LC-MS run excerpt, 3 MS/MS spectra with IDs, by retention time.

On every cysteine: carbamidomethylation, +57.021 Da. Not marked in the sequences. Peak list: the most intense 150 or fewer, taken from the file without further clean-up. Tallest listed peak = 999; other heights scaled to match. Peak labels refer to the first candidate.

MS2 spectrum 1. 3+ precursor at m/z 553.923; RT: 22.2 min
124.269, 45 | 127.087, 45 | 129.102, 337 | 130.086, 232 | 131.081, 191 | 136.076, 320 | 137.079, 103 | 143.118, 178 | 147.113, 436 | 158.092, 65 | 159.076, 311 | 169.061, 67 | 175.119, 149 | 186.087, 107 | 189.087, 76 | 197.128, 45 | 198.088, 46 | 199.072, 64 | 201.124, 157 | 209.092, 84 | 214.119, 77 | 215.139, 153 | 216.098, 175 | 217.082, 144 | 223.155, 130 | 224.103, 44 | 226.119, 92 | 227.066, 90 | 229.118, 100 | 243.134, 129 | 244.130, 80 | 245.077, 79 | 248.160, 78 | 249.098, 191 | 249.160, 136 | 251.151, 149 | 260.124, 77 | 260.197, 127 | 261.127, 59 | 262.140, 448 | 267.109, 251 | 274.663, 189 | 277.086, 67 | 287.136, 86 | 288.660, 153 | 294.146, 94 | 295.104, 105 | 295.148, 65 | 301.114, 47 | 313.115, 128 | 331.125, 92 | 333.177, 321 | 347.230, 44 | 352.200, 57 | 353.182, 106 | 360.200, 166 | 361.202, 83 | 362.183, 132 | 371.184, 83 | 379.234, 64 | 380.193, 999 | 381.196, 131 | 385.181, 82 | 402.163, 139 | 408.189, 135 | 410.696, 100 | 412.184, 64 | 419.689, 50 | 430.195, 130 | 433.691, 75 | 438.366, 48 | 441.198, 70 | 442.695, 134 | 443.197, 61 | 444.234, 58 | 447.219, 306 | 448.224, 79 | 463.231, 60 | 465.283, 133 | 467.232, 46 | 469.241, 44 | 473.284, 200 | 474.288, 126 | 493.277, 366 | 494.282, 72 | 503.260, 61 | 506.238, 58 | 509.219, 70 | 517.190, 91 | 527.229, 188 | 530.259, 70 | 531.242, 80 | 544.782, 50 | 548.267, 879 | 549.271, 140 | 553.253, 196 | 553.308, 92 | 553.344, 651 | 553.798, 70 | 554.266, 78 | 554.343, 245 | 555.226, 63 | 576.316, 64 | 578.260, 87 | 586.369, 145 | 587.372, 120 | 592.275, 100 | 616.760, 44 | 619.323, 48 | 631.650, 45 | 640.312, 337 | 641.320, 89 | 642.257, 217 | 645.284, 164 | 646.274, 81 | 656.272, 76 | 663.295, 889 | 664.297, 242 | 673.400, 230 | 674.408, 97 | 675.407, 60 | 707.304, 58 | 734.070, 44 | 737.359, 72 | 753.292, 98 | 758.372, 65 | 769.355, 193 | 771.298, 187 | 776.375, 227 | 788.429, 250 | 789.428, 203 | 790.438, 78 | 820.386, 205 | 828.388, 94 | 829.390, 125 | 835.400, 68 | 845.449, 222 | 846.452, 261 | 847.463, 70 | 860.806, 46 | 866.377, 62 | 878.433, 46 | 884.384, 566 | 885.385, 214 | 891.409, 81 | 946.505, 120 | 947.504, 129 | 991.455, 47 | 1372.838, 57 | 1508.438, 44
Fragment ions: 129.102 [y1-H2O], 130.086 [y1-NH3], 147.113 [y1], 158.092 [NA-CO internal], 186.087 [NA internal], 189.087 [DT-CO internal], 198.088 [TN-H2O internal], 199.072 [DT-H2O internal], 201.124 [DL-CO internal], 215.139 [a2], 216.098 [TN internal], 217.082 [DT internal], 223.155 [HI-CO internal], 227.066 [ED-H2O internal], 229.118 [DL internal], 243.134 [b2], 244.130 [y2-H2O], 245.077 [ED internal], 249.098 [EH-H2O internal], 251.151 [HI internal], 261.127 [IM[Oxidation] internal], 262.140 [y2], 267.109 [EH internal], 277.086 [M[Oxidation]E internal], 287.136 [TNA internal], 301.114 [NAD internal], 313.115 [DTN-H2O internal], 331.125 [DTN internal], 333.177 [y3], 352.200 [a3], 362.183 [b3-H2O], 380.193 [b3], 381.196 [b3 iso1], 385.181 [b6^2], 402.163 [DTNA internal], 430.195 [y4-NH3], 433.691 [b7-H2O^2], 442.695 [b7^2], 443.197 [b7^2 iso1], 447.219 [y4], 448.224 [y4 iso1], 465.283 [a4], 493.277 [b4], 494.282 [b4 iso1], 527.229 [EHIM[Oxidation] internal], 530.259 [y5-H2O], 531.242 [y5-NH3], 548.267 [y5], 549.271 [y5 iso1], 576.316 [b5-CH4SO], 640.312 [b5], 641.320 [b5 iso1], 645.284 [y6-H2O], 646.274 [y6-NH3], 663.295 [y6], 664.297 [y6 iso1], 758.372 [y7-H2O], 769.355 [b6], 776.375 [y7], 820.386 [b7-CH4SO], 866.377 [b7-H2O], 884.384 [b7], 885.385 [b7 iso1], 891.409 [y8]
Call: IEHIM[Oxidation]EDLDTNADK
Estimated confidence: 99%
Calculated monoisotopic mass: 1658.7458 Da; Order not shown by the fragments: I1-E2

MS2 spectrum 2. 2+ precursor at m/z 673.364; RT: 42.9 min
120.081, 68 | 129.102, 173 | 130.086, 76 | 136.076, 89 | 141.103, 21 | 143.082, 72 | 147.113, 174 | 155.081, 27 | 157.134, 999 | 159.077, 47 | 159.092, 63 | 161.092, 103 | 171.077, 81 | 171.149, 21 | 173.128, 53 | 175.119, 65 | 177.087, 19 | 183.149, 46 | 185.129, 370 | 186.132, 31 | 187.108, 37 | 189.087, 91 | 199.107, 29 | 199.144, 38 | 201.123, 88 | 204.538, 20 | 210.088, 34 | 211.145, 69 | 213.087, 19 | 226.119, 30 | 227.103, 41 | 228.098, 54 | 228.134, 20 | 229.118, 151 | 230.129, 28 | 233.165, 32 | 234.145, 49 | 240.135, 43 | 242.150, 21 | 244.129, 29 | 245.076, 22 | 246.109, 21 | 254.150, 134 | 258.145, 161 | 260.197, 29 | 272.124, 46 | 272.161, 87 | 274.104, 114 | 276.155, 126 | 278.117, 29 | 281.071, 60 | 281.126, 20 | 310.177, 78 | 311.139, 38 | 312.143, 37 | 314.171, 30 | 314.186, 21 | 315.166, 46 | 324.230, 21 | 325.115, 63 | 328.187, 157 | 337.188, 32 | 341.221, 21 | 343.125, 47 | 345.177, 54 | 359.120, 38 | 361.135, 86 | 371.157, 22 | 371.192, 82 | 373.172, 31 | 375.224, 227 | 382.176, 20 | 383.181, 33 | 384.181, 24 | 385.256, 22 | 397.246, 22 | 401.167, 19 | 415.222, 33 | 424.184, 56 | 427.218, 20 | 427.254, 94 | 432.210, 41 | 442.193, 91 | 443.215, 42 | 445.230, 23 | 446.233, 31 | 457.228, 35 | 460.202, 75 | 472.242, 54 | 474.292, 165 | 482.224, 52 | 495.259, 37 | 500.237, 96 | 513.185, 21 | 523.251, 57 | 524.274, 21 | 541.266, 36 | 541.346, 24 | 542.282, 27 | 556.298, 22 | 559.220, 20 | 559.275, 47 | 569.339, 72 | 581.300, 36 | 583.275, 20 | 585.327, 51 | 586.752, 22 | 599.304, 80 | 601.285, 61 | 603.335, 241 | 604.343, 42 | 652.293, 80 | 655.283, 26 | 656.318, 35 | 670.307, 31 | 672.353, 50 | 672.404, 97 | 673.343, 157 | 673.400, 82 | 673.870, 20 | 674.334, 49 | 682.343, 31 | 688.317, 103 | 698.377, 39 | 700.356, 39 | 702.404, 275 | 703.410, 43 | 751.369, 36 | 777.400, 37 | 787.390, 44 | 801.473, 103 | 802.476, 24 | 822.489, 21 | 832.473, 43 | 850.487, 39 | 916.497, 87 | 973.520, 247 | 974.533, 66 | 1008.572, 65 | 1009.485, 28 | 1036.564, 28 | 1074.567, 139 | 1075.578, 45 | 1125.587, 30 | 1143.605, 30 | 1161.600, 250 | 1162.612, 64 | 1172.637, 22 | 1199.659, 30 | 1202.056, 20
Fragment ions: 129.102 [y1-H2O], 130.086 [y1-NH3], 147.113 [y1], 157.134 [a2], 159.077 [TG internal], 161.092 [ST-CO internal], 171.077 [ST-H2O internal], 171.149 [VV-CO internal], 173.128 [LS-CO internal], 185.129 [b2], 186.132 [b2 iso1], 189.087 [ST internal], 199.144 [VV internal], 201.123 [LS internal], 228.098 [STG-H2O internal], 229.118 [VE internal], 246.109 [STG internal], 254.150 [b3-H2O], 258.145 [y2-H2O], 272.124 [GDV internal], 272.161 [b3], 274.104 [TGD internal], 276.155 [y2], 310.177 [VVE-H2O internal], 314.171 [DVV internal], 328.187 [VVE internal], 361.135 [STGD internal], 371.192 [GDVV internal], 373.172 [TGDV internal], 375.224 [y3], 427.254 [VVEV internal], 443.215 [DVVE internal], 457.228 [EVVE internal], 474.292 [y4], 581.300 [y11^2], 585.327 [y5-H2O], 603.335 [y5], 604.343 [y5 iso1], 702.404 [y6], 703.410 [y6 iso1], 801.473 [y7], 802.476 [y7 iso1], 916.497 [y8], 973.520 [y9], 1074.567 [y10], 1075.578 [y10 iso1], 1161.600 [y11], 1162.612 [y11 iso1]
Call: ALSTGDVVEVVEK
Estimated confidence: 99%
Calculated monoisotopic mass: 1344.7137 Da; Order not shown by the fragments: A1-L2

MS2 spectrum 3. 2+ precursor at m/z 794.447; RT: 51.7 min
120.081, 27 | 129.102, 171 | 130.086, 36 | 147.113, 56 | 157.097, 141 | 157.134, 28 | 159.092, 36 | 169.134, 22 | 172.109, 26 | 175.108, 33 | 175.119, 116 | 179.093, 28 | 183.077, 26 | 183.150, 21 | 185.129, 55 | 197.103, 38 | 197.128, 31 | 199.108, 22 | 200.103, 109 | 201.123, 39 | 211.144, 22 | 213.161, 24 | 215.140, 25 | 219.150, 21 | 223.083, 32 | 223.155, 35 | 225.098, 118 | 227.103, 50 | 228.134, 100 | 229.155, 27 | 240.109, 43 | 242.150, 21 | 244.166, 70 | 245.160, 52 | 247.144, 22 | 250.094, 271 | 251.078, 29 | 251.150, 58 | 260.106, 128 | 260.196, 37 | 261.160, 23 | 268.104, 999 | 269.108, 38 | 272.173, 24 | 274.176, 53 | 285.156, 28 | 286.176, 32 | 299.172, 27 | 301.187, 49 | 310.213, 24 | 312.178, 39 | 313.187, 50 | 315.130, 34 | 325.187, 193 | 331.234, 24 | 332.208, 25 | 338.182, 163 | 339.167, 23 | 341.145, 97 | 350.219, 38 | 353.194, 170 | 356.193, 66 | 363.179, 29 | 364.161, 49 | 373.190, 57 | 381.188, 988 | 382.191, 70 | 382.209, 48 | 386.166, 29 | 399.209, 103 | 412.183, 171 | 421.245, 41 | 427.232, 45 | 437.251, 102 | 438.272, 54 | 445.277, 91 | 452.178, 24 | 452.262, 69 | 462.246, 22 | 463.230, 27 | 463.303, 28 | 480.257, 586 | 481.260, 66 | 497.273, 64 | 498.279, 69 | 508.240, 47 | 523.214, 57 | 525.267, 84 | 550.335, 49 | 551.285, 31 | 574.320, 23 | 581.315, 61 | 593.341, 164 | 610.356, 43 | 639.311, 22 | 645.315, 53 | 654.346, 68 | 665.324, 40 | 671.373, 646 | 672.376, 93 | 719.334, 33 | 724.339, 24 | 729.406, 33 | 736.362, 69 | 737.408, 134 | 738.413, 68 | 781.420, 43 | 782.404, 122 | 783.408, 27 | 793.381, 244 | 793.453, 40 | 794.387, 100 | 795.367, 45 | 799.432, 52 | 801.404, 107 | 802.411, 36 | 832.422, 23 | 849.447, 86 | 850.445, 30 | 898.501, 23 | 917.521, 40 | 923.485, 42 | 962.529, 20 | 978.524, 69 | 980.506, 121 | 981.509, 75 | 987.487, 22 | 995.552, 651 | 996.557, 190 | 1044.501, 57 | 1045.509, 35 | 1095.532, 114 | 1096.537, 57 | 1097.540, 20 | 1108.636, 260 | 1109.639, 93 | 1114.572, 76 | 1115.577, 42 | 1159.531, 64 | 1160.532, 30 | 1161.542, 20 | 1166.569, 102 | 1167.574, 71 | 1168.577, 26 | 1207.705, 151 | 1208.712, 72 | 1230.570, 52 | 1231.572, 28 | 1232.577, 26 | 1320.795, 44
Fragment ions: 129.102 [y1-H2O], 130.086 [y1-NH3], 147.113 [y1], 157.134 [AL-CO internal], 169.134 [PV-CO internal], 183.150 [LP-CO internal], 185.129 [AL internal], 197.128 [PV internal], 199.108 [PE-CO internal], 211.144 [LP internal], 213.161 [LV internal], 223.155 [HL-CO internal], 227.103 [PE internal], 228.134 [VQ internal], 240.109 [a2], 250.094 [b2-H2O], 251.150 [HL internal], 260.196 [y2], 268.104 [b2], 269.108 [b2 iso1], 299.172 [NAL internal], 310.213 [VLP internal], 315.130 [ENA internal], 325.187 [PVQ internal], 331.234 [y3], 341.145 [PEN internal], 350.219 [HLV internal], 353.194 [a3], 363.179 [b3-H2O], 381.188 [b3], 382.191 [b3 iso1], 412.183 [PENA internal], 438.272 [LPVQ internal], 445.277 [y4], 452.262 [a4], 462.246 [b4-H2O], 463.303 [HLVL internal], 480.257 [b4], 481.260 [b4 iso1], 498.279 [y9^2], 525.267 [PENAL internal], 551.285 [PVQPE internal], 574.320 [y5], 593.341 [b5], 654.346 [y6-NH3], 665.324 [PVQPEN internal], 671.373 [y6], 672.376 [y6 iso1], 781.420 [y7-H2O], 782.404 [y7-NH3], 783.408 [y7-NH3 iso1], 799.432 [y7], 898.501 [y8], 917.521 [b8], 978.524 [y9-NH3], 995.552 [y9], 996.557 [y9 iso1], 1108.636 [y10], 1109.639 [y10 iso1], 1207.705 [y11], 1208.712 [y11 iso1], 1320.795 [y12]
Call: [Carbamyl]-SHLVLPVQPENALK
Estimated confidence: 99%
Calculated monoisotopic mass: 1586.8780 Da; Order not shown by the fragments: S1-H2

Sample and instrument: The sample is from Homo sapiens. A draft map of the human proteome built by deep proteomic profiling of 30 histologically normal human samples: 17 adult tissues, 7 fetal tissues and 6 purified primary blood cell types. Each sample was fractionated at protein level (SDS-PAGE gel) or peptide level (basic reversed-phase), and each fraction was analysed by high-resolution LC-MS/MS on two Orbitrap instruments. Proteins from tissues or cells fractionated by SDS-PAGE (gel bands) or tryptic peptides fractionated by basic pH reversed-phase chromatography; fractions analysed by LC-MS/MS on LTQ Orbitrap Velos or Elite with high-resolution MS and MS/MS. Experimental condition: clinical group: histologically normal; time: adult; material: monocytes; extract: basic reversed-phase peptide fractionation; method: basic reversed-phase fractionation, LTQ Orbitrap Elite; fraction: 23. Fragmentation by HCD.